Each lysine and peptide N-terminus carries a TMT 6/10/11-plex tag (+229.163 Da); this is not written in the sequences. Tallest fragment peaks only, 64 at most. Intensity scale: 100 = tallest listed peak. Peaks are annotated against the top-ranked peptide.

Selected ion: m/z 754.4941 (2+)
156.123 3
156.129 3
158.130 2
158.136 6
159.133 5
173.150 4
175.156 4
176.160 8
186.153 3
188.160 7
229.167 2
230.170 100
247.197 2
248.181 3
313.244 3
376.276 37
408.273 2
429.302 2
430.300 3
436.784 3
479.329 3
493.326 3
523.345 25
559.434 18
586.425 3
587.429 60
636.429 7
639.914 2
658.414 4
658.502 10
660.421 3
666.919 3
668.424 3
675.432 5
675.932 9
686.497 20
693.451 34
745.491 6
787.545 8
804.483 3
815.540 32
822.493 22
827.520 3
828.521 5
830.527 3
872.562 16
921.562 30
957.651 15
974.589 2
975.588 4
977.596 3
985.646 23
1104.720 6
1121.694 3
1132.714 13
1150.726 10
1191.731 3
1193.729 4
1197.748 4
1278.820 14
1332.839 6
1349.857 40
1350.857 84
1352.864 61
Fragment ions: y1 +K (376.28); y2 +F (523.35); y3 +L (636.43); y4 +G (693.45); y5 +E (822.49); y6 +V (921.56); b1 +K (587.43); b2 +V (686.50); b3 +E (815.54); b4 +G (872.56); b4^2+ (436.78); b5 +L (985.65); b5^2+ (493.33); b6 +F (1132.71); y5-H2O (804.48); a1 (559.43); a2 (658.50); a3 (787.55); a5 (957.65); a6 (1104.72); precursor-H2O^2+ (745.49); intact tag (230.17)
Interpretation: KVEGLFK, probability 0.99
Modified residues: only the fixed ones
Backbone bonds with an ion: 6 of 6
Source protein: Neuropeptide-like 2 (Nplp2, Q9VU58)

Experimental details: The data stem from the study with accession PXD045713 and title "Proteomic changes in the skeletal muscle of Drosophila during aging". The sample is from Drosophila melanogaster. Conditions of this sample: run type: fraction series; strain: w1118; material: thorax (skeletal muscle), male; mixed conditions: age 1 week and 8 weeks; fraction: 10. For digestion, trypsin was used. Precursors were fragmented using HCD; instrument: Orbitrap Fusion.